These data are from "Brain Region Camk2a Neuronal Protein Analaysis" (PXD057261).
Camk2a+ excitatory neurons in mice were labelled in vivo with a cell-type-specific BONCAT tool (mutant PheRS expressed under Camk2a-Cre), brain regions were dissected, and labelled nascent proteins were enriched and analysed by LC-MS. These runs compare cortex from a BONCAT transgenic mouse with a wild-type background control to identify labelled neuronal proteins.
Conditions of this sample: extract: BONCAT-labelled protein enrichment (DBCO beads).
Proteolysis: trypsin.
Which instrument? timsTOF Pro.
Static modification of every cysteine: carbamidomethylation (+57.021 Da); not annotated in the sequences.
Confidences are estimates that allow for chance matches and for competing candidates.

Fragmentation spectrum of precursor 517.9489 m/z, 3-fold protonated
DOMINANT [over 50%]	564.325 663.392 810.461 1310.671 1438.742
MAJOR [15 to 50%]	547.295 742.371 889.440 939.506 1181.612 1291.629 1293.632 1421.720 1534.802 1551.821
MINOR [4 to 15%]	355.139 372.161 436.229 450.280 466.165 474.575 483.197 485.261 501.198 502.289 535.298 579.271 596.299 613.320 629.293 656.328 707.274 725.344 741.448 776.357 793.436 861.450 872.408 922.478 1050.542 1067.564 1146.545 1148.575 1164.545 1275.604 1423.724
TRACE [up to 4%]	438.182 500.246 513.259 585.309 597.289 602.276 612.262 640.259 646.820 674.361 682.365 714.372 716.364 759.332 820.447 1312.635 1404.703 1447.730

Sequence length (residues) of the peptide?
12 residues long.

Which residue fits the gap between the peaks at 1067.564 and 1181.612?
The gap equals 114.048 and corresponds to asparagine (N), which has a residue mass of 114.043.

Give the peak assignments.
y3 +FRK 450.28 | y4 +N 564.33 | y5 +V 663.39 | y6 +F 810.46 | y7 +E 939.51 | y8 +Q 1067.56 | y9 +N 1181.61 | y11 +KE 1438.74 | b6 742.37 | b7 +F 889.44 | y4-NH3 547.30 | y6-NH3 793.44 | y7-NH3 922.48 | y8-NH3 1050.54 | y10-NH3 1293.63 | y10-H2O++ 646.82 | y11-NH3 1421.72 | b5-NH3 596.30 | b6-NH3 725.34 | b7-NH3 872.41 | a6 714.37 | a7 861.45 | parent 1551.82 | int KENQ 500.25

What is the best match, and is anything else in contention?
LKENQEFVNFRK
Confidence: near certain, 99%